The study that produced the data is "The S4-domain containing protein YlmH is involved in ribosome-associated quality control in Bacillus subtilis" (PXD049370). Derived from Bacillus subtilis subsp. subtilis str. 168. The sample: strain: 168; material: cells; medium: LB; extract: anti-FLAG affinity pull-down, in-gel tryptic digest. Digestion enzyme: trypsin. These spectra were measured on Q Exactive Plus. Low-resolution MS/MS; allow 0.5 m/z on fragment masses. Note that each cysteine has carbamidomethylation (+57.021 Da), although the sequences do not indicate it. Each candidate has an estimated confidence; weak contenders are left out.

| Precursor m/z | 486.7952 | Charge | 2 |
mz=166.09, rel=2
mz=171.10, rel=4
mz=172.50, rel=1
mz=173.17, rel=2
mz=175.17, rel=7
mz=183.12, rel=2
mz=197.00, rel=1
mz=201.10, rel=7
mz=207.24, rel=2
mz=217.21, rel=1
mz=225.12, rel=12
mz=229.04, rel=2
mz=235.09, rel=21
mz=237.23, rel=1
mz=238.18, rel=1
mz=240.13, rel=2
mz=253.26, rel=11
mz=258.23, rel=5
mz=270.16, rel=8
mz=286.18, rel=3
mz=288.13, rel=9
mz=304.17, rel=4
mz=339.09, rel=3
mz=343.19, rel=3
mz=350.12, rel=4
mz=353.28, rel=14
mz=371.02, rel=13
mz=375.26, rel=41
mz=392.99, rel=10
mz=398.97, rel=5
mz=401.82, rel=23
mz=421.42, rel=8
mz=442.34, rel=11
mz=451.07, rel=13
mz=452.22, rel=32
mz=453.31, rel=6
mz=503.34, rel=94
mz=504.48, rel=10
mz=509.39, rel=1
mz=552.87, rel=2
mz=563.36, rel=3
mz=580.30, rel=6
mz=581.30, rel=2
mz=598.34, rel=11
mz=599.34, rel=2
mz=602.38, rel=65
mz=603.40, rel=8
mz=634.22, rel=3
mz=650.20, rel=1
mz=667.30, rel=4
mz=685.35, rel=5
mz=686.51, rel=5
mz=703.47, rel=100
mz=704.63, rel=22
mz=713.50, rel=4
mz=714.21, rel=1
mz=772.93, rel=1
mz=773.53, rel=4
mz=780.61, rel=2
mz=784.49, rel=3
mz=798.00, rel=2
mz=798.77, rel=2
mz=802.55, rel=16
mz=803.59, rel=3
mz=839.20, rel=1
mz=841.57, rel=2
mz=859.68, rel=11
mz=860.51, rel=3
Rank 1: LGVTVQSIR
Confidence: very strong, 99%
Close rivals: nothing close
Modifications: none; Formula: C42H77N13O13; Calculated mass: 971.5764 Da; Explained intensity: 76%; Bonds covered: 8 of 8; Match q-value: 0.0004; Protein: D-gamma-glutamyl-meso-diaminopimelic acid endopeptidase CwlS (cwlS, O31852); Neutral mass: 971.576 Da
Matched peaks:
- y6, 703.47
- y4, 503.34
- y5, 602.38
- y3, 375.26
- b5-H2O, 452.22
- y7 2+, 401.82
- y6 13C, 704.63
- y7, 802.55
- b4-H2O, 353.28
- y8, 859.68
- a5, 442.34
- b6, 598.34
- y4 13C, 504.48
- y7-H2O 2+, 392.99
- y2, 288.13
- y8-H2O 2+, 421.42
- b3, 270.16
- y5 13C, 603.40
- y1, 175.17
- b6-H2O, 580.30
- b5-H2O 13C, 453.31
- b2, 171.10
- y7 13C, 803.59
- y7-H2O, 784.49
- y8 13C, 860.51
- y8-H2O, 841.57
- b8-H2O, 780.61
- b6 13C, 599.34